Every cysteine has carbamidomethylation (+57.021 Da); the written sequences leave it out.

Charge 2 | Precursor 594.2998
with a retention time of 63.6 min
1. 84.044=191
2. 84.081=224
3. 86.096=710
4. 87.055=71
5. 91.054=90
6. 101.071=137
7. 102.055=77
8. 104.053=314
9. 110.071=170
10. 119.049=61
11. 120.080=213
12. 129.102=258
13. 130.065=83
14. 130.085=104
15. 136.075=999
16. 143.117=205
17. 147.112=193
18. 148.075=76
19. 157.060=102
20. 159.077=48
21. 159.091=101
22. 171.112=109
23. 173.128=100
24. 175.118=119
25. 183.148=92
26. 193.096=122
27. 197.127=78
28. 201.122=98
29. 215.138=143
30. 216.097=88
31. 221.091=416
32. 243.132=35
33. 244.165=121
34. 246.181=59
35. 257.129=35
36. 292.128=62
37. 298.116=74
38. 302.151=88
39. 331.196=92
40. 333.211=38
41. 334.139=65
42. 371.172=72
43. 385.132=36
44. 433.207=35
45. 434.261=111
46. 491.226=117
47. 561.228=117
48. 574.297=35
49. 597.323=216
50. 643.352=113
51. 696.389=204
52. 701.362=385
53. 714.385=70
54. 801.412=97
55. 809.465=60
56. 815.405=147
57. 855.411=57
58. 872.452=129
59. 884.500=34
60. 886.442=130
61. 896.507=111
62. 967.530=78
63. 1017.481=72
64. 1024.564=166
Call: GLMANPICSPK (high, 95%) / GIMANPICSPK (very low, 5%)
PTMs: only the fixed ones
Molecular formula: C50H86N14O15S2
Bonds covered: 8 of 10
Precursor neutral mass: 1186.585 Da
Residues whose order the peaks leave open: G1-L2, P6-I7
Assignments (top candidate): immonium K-NH3 (84.081) | immonium L/I (86.096) | immonium N (87.055) | immonium M (104.053) | y1-H2O (129.102) | y1-NH3 (130.085) | a2 (143.117) | y1 (147.112) | b2 (171.112) | y2 (244.165) | b3 (302.151) | y3 (331.196) | internal-PIC (371.172) | y4 (491.226) | y6 (701.362) | y7 (815.405) | y8 (886.442) | y9 (1017.481)
Likely co-fragmented peptide: YGASLVYTSVK/2 at m/z 594.32, with b2 (221.091) | y2 (246.181) | b3 (292.128) | y3 (333.211) | y4 (434.261) | y5 (597.323) | y6 (696.389) | y8 (896.507) | y10 (1024.564)

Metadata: This sample is of Mytilus edulis origin. Sample conditions: material: digestive gland mitochondria; extract: phosphoprotein enrichment; treatment: normoxic control. Proteolysis was carried out with trypsin. Source instrument: Q Exactive.